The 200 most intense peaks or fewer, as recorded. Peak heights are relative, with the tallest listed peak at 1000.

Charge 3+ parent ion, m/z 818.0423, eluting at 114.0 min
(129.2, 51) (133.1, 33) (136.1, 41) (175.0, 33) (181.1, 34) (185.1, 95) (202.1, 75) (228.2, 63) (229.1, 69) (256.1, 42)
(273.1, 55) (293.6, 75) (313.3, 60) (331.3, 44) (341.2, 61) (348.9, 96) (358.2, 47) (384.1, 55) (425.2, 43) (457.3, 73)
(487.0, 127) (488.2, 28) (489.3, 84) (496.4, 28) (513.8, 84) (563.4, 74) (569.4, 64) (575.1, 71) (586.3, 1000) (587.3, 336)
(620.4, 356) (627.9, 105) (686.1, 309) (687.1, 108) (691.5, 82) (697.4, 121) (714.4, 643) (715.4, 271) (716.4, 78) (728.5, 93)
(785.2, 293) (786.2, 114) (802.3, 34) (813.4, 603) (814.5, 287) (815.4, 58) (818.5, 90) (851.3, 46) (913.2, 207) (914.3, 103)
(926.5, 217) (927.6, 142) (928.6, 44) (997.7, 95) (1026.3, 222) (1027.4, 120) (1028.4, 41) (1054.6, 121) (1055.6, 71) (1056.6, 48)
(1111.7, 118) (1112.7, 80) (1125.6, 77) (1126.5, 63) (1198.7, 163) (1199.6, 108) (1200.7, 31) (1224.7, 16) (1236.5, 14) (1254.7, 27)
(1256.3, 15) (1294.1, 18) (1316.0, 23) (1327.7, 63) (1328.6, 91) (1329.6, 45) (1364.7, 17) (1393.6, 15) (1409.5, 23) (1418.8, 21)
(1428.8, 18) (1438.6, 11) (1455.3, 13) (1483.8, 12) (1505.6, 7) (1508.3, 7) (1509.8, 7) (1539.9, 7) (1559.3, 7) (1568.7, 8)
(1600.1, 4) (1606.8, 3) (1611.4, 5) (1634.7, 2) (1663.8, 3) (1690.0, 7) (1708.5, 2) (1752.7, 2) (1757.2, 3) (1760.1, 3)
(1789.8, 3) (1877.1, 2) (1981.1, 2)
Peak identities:
620.4,b21++
785.2,y8
913.2,b16 or y10
786.2,y8 isotope
627.9,b11 or y26+++
997.7,b32++
728.5,y7
256.1,y2-H2O
175.0,y1
Peptide: GGGGGGGGGGGGGGGGGGVGGGGAGGGAGGGRSPVR
Reliability: 60%
Precursor neutral mass: 2451.105 Da

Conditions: Sample: Homo sapiens. Sample conditions: strain: HEK; material: cell lysate; extract: GFP-Trap immunoprecipitation, on-bead trypsin/LysC digest; time: 2 days after transfection. Protease for the digest: trypsin. Instrument: Orbitrap Fusion (fragmentation by HCD). Fragment tolerance: 0.5 m/z.